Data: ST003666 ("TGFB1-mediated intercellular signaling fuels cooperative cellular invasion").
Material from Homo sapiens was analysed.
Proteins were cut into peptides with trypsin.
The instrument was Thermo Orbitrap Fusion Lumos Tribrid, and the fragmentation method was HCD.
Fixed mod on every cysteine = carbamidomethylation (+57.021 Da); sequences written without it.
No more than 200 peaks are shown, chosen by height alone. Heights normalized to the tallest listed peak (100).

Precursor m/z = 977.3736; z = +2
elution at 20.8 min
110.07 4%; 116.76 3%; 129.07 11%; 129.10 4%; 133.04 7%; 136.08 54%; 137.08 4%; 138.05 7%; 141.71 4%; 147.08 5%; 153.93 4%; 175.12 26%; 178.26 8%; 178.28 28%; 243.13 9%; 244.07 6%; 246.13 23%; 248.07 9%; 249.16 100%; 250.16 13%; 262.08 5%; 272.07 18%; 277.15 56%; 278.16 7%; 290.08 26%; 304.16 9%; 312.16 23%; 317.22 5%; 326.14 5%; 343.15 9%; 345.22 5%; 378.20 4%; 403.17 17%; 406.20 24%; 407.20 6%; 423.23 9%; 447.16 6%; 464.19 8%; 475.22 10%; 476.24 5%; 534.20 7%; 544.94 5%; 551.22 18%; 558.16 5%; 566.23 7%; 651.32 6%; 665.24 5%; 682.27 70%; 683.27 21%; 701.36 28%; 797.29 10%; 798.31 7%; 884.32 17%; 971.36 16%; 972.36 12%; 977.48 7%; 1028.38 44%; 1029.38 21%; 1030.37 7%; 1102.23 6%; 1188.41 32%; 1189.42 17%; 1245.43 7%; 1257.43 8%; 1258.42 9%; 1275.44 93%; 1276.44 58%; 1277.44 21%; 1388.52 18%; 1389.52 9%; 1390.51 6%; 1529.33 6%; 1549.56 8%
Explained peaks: 133.04 (imm. C(cam)) | 136.08 (imm. Y) | 137.08 (imm. Y M+1) | 175.12 (y1) | 243.13 (internal LE) | 248.07 (internal SC) | 249.16 (a2) | 250.16 (a2 M+1) | 262.08 (internal EC-CO) | 272.07 (internal EC-H2O) | 277.15 (b2) | 278.16 (b2 M+1) | 290.08 (internal EC) | 304.16 (y2) | 378.20 (a3) | 403.17 (internal LEC) | 406.20 (b3) | 407.20 (b3 M+1) | 447.16 (y3-NH3) | 464.19 (y3) | 551.22 (y4) | 566.23 (b4) | 665.24 (y5-NH3) | 682.27 (y5) | 683.27 (y5 M+1) | 797.29 (y6) | 884.32 (y7) | 971.36 (y8) | 972.36 (y8 M+1) | 1028.38 (y9) | 1029.38 (y9 M+1) | 1188.41 (y10) | 1189.42 (y10 M+1) | 1257.43 (y11-H2O) | 1258.42 (y11-NH3) | 1275.44 (y11) | 1276.44 (y11 M+1) | 1277.44 (y11 M+2) | 1388.52 (y12) | 1389.52 (y12 M+1)
Candidate: YLECISCGSSDMSCER (0.99)
Calculated monoisotopic mass: 1952.7373 Da
Protein match: Urokinase plasminogen activator surface receptor (PLAUR, Q03405)
Taxon: Homo sapiens
Precursor neutral mass: 1952.733 Da
Order not shown by the fragments: Y1-L2